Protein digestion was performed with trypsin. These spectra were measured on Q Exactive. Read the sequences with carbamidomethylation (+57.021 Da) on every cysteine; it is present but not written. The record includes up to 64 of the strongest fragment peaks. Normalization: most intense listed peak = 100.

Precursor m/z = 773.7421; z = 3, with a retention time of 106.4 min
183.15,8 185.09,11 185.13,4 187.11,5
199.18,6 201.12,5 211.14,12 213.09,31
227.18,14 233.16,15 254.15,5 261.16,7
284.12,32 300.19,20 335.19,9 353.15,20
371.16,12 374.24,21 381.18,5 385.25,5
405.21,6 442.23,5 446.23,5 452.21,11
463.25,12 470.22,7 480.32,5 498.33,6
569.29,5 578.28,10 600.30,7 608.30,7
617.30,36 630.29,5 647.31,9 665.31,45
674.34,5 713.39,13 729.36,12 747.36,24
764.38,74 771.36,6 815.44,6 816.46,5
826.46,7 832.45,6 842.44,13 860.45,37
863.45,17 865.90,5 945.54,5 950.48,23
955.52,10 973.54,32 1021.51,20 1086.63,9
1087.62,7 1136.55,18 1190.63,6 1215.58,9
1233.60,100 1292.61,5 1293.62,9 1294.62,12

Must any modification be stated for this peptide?
No.

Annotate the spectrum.
- 335.19: y3 +TSK
- 463.25: y4 +Q
- 578.28: y5 +D
- 665.31: y6 +S
- 764.38: y7 +V
- 863.45: y8 +V
- 950.48: y9 +S
- 1021.51: y10 +A
- 1136.55: y11 +D
- 1233.60: y12 +P
- 617.30: y12++
- 261.16: b2 +LF
- 747.36: b8
- 860.45: b9 +L
- 973.54: b10 +L
- 1086.63: b11 +I
- 446.23: y4-NH3
- 647.31: y6-H2O
- 1215.58: y12-H2O
- 608.30: y12-H2O++
- 729.36: b8-H2O
- 842.44: b9-H2O
- 955.52: b10-H2O
- 233.16: a2
- 945.54: a10
- 183.15: int IP-CO
- 185.09: int PD-CO
- 185.13: int AL
- 187.11: int VS
- 199.18: int LL-CO
- 211.14: int IP
- 213.09: int PD
- 227.18: int LL
- 284.12: int PDA
- 371.16: int PDAS
- 385.25: int SALL
- 470.22: int PDASV
- 569.29: int PDASVV

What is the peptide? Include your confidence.
LFGGDVSALLIPDASVVSDQTSK [0.99]

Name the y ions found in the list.
y3, y4, y5, y6, y7, y8, y9, y10, y11 and y12.